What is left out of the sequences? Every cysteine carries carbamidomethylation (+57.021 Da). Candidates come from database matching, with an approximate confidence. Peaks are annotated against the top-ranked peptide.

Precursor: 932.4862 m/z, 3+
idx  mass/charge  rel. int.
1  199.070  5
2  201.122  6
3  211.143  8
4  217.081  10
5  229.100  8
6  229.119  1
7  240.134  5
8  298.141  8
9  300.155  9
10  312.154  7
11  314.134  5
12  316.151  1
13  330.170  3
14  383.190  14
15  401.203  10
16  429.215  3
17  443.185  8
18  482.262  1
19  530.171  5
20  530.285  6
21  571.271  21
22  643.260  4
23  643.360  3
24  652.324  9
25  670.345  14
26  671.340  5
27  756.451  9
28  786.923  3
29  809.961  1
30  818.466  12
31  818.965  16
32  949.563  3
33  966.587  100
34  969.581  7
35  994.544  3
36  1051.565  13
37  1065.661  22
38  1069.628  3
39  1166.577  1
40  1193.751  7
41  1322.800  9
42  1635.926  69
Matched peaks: y8 (966.587), y14 (1635.926), y9 (1065.661), int PTDEK (571.271), y14^2+i (818.965), int PTDEKV (670.345), b4-H2O (383.190), y14^2 (818.466), b4 (401.203), int DT (217.081), b3 (300.155), y6 (756.451), y11 (1322.800), int DTV-H2O (298.141), int IP (211.143), y10 (1193.751), int TV (201.122), y4 (530.285), int PTD (314.134), int DT-H2O (199.070), y8-NH3 (949.563), y5 (643.360), int DTV (316.151), b5-H2O (482.262), int LD (229.119), y14-NH3^2 (809.961)
Sequence: ALDTVEDDTSIPTDEKVPILIAFHR (prob. 90%)
Modifications: none; Elemental formula: C124H199N31O42; Error: -0.8 ppm; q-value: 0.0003; Order taken from the database: A1-D3, V5-I11, P12-D14, P18-I19, A22-R25

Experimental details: The sample is from Arabidopsis thaliana. Experimental condition: strain: Col-0; material: roots; treatment: naphthyl acetic acid; dose: 5 µM; time: 3 days after treatment (17 days growth); medium: 0.3x Murashige and Skoog, 1% sucrose, liquid; extract: anti-GFP co-immunoprecipitation of crosslinked microsomes. Proteins were proteolysed with trypsin. The instrument was Q Exactive.